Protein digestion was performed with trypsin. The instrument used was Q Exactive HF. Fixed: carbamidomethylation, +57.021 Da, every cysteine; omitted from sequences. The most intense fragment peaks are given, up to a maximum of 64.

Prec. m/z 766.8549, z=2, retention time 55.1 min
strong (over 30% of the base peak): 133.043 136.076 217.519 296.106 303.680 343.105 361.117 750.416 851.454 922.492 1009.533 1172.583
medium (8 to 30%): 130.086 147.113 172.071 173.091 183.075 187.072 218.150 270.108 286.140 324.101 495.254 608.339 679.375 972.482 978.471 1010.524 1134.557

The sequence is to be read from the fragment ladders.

Precursor m/z = 766.8549, charge = 2+, neutral mass = 1531.695 Da.

y series, C-terminal residue first, counted from water plus a proton (19.018):
y1 147.113: +128.095 = K
y2 218.150: +71.037 = A
y4 495.254: +277.104 = a gap consistent with N + Y
y5 608.339: +113.085 = L/I
y6 679.375: +71.036 = A
y7 750.416: +71.041 = A
y8 851.454: +101.038 = T
y9 922.492: +71.038 = A
y10 1009.533: +87.041 = S
y11 1172.583: +163.050 = Y
MH+ - last y ion: 360.12 = a stretch of undetermined residues

Sequence with mass gaps: <360.12>YSATAAL<277.104>AK. Mass does not tell L from I, so L stands for either.

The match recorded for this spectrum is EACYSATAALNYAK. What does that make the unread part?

EAC[+57.0215] weighs 360.110, for the gap of 360.12.
NY weighs 277.106, for the gap of 277.104.
The whole peptide comes to 1531.698 Da, against 1531.695 measured.

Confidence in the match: near certain, 99%
Peaks accounted for:
y1	147.113
y2	218.150
y4	495.254
y5	608.339
y6	679.375
y7	750.416
y8	851.454
y9	922.492
y10	1009.533
y11	1172.583
b3	361.117
y1-NH3	130.086
b2-H2O	183.075
b3-H2O	343.105
a2	173.091
internal CY-CO	296.106
internal CY	324.101
immonium C(cam)	133.043
immonium Y	136.076